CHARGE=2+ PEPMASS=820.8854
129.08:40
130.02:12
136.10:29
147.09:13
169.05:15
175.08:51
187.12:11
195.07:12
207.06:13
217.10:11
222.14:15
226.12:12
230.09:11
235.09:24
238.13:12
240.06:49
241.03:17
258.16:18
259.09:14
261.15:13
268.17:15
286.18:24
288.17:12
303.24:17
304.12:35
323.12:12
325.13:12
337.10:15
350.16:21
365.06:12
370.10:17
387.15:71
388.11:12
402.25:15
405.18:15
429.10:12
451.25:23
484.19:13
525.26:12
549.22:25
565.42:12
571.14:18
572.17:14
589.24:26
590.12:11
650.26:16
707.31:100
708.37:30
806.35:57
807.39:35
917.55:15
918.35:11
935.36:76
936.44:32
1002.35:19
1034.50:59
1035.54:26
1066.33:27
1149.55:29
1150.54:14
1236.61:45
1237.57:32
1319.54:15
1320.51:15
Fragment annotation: 175.08 (y1+ +R); 303.24 (y2+ +Q); 402.25 (y3+ +V); 549.22 (y4+ +F); 650.26 (y5+ +T); 707.31 (y6+ +G); 806.35 (y7+ +V); 935.36 (y8+ +E); 1034.50 (y9+ +V); 1149.55 (y10+ +D); 1236.61 (y11+ +S); 258.16 (b2+ +EQ); 405.18 (b3+ +M(ox)); 286.18 (y2-NH3+); 240.06 (b2-H2O+); 387.15 (b3-H2O+); 230.09 (a2+); 708.37 (y6+ isotope); 807.39 (y7+ isotope); 936.44 (y8+ isotope); 1035.54 (y9+ isotope); 1150.54 (y10+ isotope); 1237.57 (y11+ isotope)
Ranked matches:
1) EQM(ox)SDVEVGTFVQR - very strong, 99%
Modifications: oxidation on M3
Formula: C68H109N19O26S
Precursor error: +3.1 ppm
Matched intensity: 56%
Source protein: Enoyl-CoA hydratase domain-containing protein 2, mitochondrial (Echdc2, Q3TLP5)
Protein's organism: Mus musculus
Residues whose order the peaks leave open: E1-Q2

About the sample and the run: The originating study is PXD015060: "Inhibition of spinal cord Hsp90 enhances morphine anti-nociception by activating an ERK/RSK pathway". Sample species: Mus musculus. The sample: material: spinal cord lysate; extract: SDS-PAGE gel slice, in-gel trypsin digest. Note that the instrument was Orbitrap Fusion Lumos. Fragments were measured at unit resolution, so match them within 0.5 m/z.